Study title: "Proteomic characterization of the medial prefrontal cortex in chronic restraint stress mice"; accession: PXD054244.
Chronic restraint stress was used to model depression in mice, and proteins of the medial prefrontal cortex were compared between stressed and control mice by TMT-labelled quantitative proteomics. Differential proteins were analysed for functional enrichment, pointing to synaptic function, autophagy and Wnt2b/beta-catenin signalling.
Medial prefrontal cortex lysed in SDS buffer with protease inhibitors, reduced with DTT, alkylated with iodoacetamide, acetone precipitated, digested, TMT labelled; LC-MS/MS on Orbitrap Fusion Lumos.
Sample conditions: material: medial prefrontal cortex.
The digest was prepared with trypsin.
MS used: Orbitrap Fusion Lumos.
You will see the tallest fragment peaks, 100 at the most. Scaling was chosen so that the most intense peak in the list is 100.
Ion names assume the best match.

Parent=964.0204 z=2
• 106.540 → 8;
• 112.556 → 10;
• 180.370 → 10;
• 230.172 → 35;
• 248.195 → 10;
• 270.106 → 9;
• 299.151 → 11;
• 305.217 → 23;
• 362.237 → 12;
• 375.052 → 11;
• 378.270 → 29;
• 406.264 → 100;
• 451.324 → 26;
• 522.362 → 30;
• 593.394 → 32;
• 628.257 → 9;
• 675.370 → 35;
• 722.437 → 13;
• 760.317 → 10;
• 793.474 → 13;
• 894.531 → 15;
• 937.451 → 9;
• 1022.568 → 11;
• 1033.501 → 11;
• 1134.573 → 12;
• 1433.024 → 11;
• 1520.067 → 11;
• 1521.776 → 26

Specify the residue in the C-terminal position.
Residue: lysine (K).

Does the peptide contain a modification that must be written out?
Yes, the peptide bears a TMTpro tag on the N-terminus and a TMTpro tag on K14.

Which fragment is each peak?
451.324 [y1]; 522.362 [y2]; 593.394 [y3]; 722.437 [y4]; 793.474 [y5]; 894.531 [y6]; 1022.568 [y8]; 1521.776 [y13]; 406.264 [b1]; 675.370 [b4]; 1033.501 [b8]; 1134.573 [b9]; 378.270 [a1]; 305.217 [intact tag]

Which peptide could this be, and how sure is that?
1. [TMTpro]-TPGDTEGATAEAAK[TMTpro], 0.99